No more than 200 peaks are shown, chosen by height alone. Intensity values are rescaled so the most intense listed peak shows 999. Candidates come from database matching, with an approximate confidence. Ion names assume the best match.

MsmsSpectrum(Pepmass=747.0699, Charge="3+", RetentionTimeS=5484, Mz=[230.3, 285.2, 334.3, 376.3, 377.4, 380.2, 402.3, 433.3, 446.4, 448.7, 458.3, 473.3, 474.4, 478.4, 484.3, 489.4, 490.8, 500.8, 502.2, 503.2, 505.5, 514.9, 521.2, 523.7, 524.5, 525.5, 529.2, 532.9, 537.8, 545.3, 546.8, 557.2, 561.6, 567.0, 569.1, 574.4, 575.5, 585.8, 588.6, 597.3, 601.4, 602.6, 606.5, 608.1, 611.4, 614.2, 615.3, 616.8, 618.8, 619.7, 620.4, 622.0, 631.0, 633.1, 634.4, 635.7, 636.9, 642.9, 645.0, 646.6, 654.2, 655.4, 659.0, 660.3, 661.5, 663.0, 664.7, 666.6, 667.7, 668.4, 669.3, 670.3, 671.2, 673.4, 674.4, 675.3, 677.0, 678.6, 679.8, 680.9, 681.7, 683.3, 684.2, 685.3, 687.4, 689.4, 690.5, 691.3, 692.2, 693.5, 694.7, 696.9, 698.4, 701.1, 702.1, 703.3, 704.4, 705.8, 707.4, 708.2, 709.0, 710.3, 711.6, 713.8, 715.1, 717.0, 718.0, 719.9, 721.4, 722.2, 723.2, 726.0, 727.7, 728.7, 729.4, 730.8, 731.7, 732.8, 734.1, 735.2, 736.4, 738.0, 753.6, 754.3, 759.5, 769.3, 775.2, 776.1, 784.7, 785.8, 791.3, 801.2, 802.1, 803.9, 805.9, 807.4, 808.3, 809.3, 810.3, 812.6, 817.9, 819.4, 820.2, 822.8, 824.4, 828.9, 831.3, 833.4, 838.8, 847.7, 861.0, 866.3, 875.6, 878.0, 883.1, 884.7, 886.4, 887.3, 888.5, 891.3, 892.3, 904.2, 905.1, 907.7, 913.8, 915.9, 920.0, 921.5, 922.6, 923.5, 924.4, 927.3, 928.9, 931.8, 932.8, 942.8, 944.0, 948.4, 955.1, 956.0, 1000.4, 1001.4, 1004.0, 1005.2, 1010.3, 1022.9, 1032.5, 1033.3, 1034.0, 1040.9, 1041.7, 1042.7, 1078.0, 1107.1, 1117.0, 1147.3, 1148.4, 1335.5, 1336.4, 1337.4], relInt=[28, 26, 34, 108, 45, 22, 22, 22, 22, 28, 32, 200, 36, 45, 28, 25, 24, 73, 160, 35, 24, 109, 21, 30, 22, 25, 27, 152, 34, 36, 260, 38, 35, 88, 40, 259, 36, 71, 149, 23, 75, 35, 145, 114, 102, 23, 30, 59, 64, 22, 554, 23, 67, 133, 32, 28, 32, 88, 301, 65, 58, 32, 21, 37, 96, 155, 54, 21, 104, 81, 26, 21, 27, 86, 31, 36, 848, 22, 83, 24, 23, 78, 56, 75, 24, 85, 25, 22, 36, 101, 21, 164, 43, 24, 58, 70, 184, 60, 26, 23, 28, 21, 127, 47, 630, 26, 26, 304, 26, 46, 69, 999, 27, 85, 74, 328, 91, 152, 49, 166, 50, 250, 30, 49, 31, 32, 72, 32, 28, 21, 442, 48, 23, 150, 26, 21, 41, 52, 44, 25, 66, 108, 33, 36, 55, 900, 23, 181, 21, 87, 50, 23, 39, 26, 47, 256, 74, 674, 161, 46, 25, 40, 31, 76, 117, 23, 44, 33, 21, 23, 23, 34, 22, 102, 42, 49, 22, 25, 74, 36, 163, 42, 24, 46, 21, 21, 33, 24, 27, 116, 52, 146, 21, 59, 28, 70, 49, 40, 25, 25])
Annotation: 376.3 y1, 703.3 y4, 887.3 y6, 1000.4 y7, 642.9 y9(2+), 711.6 y10(2+), 614.2 b4, 546.8 b8(2+), 620.4 b9(2+), 677.0 b10(2+), 833.4 b13(2+), 730.8 y11-H2O(2+), 611.4 b9-H2O(2+), 667.7 b10-H2O(2+), 574.4 y3 or y8(2+), 888.5 y6 M+1, 1001.4 y7 M+1
Possible identities:
* [TMT6plex]-DLVGM[Oxidation]GHHFLPSEPTK[TMT6plex] | secure, 99%
Chemical formula: C95[13C]8H161N23[15N]2O28S
Monoisotopic mass: 2238.1873 Da
Precursor mass error: +0.3 ppm
Share of listed intensity explained: 24%
Precursor neutral mass: 2238.188 Da
Stretches of unproven order: D1-G4, M5-G6, P11-S12, P14-T15

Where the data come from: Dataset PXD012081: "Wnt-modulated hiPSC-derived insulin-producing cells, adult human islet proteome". Origin (species): Homo sapiens. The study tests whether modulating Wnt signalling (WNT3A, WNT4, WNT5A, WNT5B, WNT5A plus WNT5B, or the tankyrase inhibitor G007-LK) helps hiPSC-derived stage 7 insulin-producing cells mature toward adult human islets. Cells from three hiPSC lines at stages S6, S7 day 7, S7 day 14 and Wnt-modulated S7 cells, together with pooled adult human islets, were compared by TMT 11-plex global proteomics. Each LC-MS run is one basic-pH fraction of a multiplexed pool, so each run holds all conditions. Sample conditions: run type: fraction series; material: hiPSC-derived pancreatic endocrine cells and adult pancreatic islets (mixed in TMT pool); extract: basic pH reversed-phase peptide fraction. Protein digestion was performed with trypsin. Spectra were recorded on Orbitrap Fusion using CID fragmentation. MS2 resolution: low (0.5 m/z tolerance).